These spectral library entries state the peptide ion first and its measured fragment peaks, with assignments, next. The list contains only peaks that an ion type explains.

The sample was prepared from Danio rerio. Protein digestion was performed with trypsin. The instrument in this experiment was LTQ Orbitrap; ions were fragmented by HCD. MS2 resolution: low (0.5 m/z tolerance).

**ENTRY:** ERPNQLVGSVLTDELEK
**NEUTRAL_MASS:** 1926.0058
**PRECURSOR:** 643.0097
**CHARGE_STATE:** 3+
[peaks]
313.2 (19) <b5++>, 369.6 (15) <b6++>, 419.4 (14) <b7++>, 447.9 (7) <b8++>, 497.4 (9) <b4+>, 518.4 (6) <y4+>,
541.0 (12) <b10++>, 625.3 (100) <b5+>, 626.2 (18) <b5+ M+1>, 734.3 (33) <y6+>, 735.3 (10) <y6+ M+1>, 738.3 (28) <b6+>,
739.4 (14) <b6+ M+1>, 837.4 (16) <b7+>, 847.4 (44) <y7+>, 848.4 (13) <y7+ M+1>, 946.4 (9) <y8+>, 963.5 (17) <b9-H2O+>,
981.5 (13) <b9+>, 982.6 (8) <b9+ M+1>, 1033.4 (7) <y9+>, 1072.5 (6) <y10-H2O+>, 1080.5 (8) <b10+>, 1081.5 (6) <b10+ M+1>,
1090.5 (38) <y10+>, 1091.5 (16) <y10+ M+1>, 1171.6 (3) <y11-H2O+>, 1172.7 (2) <y11-H2O+ M+1>, 1189.6 (10) <y11+>, 1190.6 (4) <y11+ M+1>
Match confidence: 0.95

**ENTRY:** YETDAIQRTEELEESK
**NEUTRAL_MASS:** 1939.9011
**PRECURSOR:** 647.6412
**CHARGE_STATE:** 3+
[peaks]
129.2 (7) <y1-H2O+>, 136.1 (49) <imm Y>, 147.0 (8) <y1+>, 234.1 (12) <y2+>, 265.1 (34) <a2+>, 293.1 (21) <b2+>,
345.2 (3) <y3-H2O+>, 363.3 (3) <y3+>, 489.3 (2) <b8++>, 492.2 (3) <y4+>, 560.8 (3) <y9++>, 641.9 (8) <precursor-H2O+++>,
681.4 (8) <y11++>, 717.0 (17) <y12++>, 734.2 (2) <y6+>, 774.5 (18) <y13++>, 825.1 (100) <y14++>, 880.6 (12) <y15-H2O++>,
889.6 (36) <y15++>, 964.5 (1) <y8+>, 977.5 (1) <b8+>, 1248.6 (1) <y10+>, 1415.7 (5) <y12-NH3+>, 1416.6 (3) <y12-NH3+ M+1>
Match confidence: 0.99

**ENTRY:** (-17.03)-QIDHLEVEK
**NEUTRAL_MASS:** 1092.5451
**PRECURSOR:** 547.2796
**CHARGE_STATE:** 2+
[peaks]
129.1 (58) <y1-H2O+>, 147.1 (81) <y1+>, 197.2 (20) <a2+>, 258.1 (24) <y2-H2O+>, 276.2 (24) <y2+>, 375.2 (22) <y3+>,
377.7 (28) <y6++>, 435.3 (31) <y7++>, 459.2 (13) <b4-H2O+>, 477.2 (55) <b4+>, 478.2 (14) <b4+ M+1>, 504.2 (32) <y4+>,
538.4 (49) <precursor-H2O++>, 590.3 (32) <b5+>, 617.3 (38) <y5+>, 719.3 (100) <b6+>, 720.4 (29) <b6+ M+1>, 754.5 (15) <y6+>,
800.4 (8) <b7-H2O+>, 818.4 (72) <b7+>, 819.4 (21) <b7+ M+1>, 869.4 (16) <y7+>, 919.5 (6) <a8+>, 947.5 (53) <b8+>,
948.5 (25) <b8+ M+1>
Match confidence: 0.99

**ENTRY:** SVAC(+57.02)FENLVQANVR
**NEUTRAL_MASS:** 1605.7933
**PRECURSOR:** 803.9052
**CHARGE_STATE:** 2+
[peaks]
159.1 (57) <a2+>, 175.2 (18) <y1+>, 187.1 (79) <b2+>, 258.1 (27) <b3+>, 388.2 (31) <y3+>, 390.1 (10) <a4+>,
418.2 (18) <b4+>, 459.3 (46) <y4+>, 460.2 (16) <y4+ M+1>, 587.3 (100) <y5+>, 588.2 (20) <y5+ M+1>, 686.4 (92) <y6+>,
687.4 (24) <y6+ M+1>, 799.4 (31) <y7+>, 800.5 (12) <y7+ M+1>, 913.5 (76) <y8+>, 914.4 (35) <y8+ M+1>, 1042.5 (79) <y9+>,
1043.5 (35) <y9+ M+1>, 1189.6 (90) <y10+>, 1190.6 (39) <y10+ M+1>, 1349.6 (33) <y11+>, 1350.6 (23) <y11+ M+1>, 1420.7 (28) <y12+>,
1421.7 (15) <y12+ M+1>
Match confidence: 0.99